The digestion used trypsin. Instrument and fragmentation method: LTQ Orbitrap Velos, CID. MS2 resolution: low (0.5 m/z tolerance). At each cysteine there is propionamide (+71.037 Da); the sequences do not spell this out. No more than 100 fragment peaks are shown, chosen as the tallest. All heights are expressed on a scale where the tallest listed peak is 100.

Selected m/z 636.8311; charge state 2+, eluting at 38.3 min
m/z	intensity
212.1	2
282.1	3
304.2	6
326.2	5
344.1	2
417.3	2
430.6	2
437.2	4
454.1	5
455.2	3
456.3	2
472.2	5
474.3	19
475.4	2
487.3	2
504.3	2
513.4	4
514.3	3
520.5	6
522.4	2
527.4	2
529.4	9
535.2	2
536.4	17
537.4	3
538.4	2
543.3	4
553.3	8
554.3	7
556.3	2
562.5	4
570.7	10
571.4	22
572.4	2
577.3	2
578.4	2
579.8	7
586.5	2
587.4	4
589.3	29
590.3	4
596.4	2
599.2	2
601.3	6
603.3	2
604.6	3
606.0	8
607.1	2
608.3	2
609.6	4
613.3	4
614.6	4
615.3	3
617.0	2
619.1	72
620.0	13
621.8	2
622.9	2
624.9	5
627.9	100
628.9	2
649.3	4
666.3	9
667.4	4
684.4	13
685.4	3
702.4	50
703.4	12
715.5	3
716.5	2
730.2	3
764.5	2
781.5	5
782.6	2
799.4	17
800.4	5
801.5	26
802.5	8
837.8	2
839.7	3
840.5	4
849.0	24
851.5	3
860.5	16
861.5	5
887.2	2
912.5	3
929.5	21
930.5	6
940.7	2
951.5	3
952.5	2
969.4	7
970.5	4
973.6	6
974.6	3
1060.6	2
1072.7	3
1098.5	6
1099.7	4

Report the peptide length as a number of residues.
The peptide is 12 residues long.

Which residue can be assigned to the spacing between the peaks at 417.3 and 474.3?
The gap is 57.0, which matches glycine (G), residue mass 57.0.

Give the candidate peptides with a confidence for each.
GGTQQVLDGLER, high, 99%

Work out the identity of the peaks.
304.2 y2, 326.2 b4-18, 344.1 b4, 417.3 y3, 454.1 b5-18, 472.2 b5, 474.3 y4, 475.4 y4 isotope, 529.4 y9^2+, 543.3 a6, 553.3 b6-18, 589.3 y5, 590.3 y5 isotope, 627.9 parent-18^2+, 666.3 b7-18, 684.4 b7, 702.4 y6, 703.4 y6 isotope, 799.4 b8, 800.4 b8 isotope, 801.5 y7, 802.5 y7 isotope, 912.5 y8-17, 929.5 y8, 930.5 y8 isotope, 951.5 b10-18, 969.4 b10, 970.5 b10 isotope, 1098.5 b11